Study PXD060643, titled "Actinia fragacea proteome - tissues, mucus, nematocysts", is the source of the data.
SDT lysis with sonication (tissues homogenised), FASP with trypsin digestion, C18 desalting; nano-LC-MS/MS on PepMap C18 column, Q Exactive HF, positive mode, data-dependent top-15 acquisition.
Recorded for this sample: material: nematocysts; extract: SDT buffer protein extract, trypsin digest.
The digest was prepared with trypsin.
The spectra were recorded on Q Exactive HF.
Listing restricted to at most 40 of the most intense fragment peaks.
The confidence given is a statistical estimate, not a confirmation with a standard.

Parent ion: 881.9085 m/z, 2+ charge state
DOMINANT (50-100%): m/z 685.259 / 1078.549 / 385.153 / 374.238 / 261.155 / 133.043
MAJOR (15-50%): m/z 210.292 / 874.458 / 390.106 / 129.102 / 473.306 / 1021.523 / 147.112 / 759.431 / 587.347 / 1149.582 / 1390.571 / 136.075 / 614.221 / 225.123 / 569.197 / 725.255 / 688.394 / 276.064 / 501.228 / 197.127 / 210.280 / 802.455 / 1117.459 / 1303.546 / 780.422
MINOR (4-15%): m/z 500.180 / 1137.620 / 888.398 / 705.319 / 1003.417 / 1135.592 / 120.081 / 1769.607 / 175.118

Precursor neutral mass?
Neutral mass = 2 × (m/z − 1.00728) = 1761.802 Da.

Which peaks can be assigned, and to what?
147.112 (y1); 261.155 (y2); 374.238 (y3); 473.306 (y4); 587.347 (y5); 688.394 (y6); 759.431 (y7); 874.458 (y8); 1021.523 (y9); 1078.549 (y10); 1149.582 (y11); 225.123 (b2); 385.153 (b3); 500.180 (b4); 614.221 (b5); 685.259 (b6); 129.102 (y1-H2O); 725.255 (b7-NH3); 197.127 (a2); 276.064 (int. C[Carbamidomethyl]D); 390.106 (int. C[Carbamidomethyl]DN); 120.081 (F immonium); 133.043 (C(cam) immonium)

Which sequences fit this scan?
[Gln->pyro-Glu]-QLC[Carbamidomethyl]DNAGFDATNVLNK [99%]

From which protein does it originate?
T-complex protein 1 subunit eta (LOC116302200, A0A6P8IK41, Actinia tenebrosa), residues 447 to 462.